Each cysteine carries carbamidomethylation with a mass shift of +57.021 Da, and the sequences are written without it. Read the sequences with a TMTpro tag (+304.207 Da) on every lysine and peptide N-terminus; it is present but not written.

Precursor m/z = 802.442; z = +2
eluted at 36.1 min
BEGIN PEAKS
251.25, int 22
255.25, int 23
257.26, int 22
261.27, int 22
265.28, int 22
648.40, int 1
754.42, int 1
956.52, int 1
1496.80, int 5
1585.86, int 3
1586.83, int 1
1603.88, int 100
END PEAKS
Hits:
- SQQTTSESK, probability 90%
Monoisotopic mass: 1602.8710 Da
Matched intensity: 46%
Backbone bonds with an ion: 2 of 8
Order not fixed by the main ion series: S1-Q3, S6-K9
What each peak is:
y4	754.42
y6	956.52
p	1603.88

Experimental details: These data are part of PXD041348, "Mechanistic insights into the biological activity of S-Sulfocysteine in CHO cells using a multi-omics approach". Sample species: Cricetulus griseus. The digest was prepared with trypsin. What were the spectra measured on? timsTOF Pro.